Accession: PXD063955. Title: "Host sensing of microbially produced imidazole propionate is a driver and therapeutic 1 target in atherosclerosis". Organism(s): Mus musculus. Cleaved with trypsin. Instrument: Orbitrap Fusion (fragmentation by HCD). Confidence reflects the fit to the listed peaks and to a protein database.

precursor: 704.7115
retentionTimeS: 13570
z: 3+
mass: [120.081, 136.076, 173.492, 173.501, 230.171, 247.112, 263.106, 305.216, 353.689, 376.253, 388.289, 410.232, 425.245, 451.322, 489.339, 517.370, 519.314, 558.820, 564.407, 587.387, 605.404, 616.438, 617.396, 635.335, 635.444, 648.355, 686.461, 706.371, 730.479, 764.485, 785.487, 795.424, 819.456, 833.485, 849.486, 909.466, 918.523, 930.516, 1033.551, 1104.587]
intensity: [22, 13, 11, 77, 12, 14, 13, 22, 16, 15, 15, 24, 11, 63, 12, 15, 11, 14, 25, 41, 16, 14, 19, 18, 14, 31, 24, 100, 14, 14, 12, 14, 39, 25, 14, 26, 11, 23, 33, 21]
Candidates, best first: {"(+304.21)-VDEFNVSSPQFVGNLR": 0.90}
Formula: C88[13C]7H147N23[15N]2O29 | Calculated mass: 2111.0972 Da | Intensity explained: 18% | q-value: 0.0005 | Protein: Cyclin-H (Ccnh, Q61458) | Protein positions: 115-130 | Precursor neutral mass: 2111.113 Da | Order taken from the database: V1-D2, P9-R16
Fragment matches: y8 = 930.516; y10 = 1104.587; b2 = 519.314; b3 = 648.355; b4 = 795.424; b5 = 909.466; immonium F = 120.081; whole tag = 305.216
Probably co-isolated: (+304.21)-AIQLSGTEQLEALK(+304.21), charge 3, m/z 703.75; its peaks: y1 = 451.322; b2 = 489.339; y2 = 564.407; b3 = 617.396; y3 = 635.444; b4 = 730.479; y4 = 764.485